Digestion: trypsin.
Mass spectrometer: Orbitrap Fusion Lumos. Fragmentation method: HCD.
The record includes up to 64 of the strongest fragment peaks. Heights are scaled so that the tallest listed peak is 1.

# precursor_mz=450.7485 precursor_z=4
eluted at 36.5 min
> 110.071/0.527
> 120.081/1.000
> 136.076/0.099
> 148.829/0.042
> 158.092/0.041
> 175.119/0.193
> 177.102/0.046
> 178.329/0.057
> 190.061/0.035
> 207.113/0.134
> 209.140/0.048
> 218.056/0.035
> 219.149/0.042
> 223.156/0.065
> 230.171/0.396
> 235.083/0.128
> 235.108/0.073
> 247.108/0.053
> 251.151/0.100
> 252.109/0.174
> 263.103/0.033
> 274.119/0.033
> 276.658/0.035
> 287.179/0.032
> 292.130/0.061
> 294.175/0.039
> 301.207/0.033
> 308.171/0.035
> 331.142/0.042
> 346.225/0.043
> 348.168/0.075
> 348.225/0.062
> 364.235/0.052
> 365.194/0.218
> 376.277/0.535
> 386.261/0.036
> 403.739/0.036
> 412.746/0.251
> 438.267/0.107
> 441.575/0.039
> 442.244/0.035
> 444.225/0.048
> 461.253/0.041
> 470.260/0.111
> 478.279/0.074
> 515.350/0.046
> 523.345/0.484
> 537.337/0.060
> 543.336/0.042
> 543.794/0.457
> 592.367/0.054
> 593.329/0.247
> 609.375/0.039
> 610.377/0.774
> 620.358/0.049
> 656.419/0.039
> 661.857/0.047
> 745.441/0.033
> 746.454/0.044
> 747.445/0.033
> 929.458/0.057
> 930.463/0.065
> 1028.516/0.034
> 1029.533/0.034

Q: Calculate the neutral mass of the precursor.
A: 1798.965 Da, the result of (m/z minus 1.00728) times 4.

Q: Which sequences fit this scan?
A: NHLLHVFDEYK(tmt)R
Posterior probability: 99%

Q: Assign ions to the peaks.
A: 120.081 imm(F); 110.071 imm(H); 543.794 y6++; 230.171 intact tag; 412.746 y4++; 593.329 y7++; 365.194 b3; 175.119 y1; 252.109 b2; 235.083 b2-NH3; 470.260 y5++; 251.151 int. HL; 136.076 imm(Y); 348.168 b3-NH3; 478.279 b4; 235.108 int. FD-CO; 223.156 int. HL-CO; 348.225 y3++; 364.235 int. HLL; 661.857 y8++; 515.350 y2-NH3; 461.253 b4-NH3; 158.092 y1-NH3; 441.575 y8+++; 403.739 y4-H2O++; 308.171 b5++; 263.103 int. FD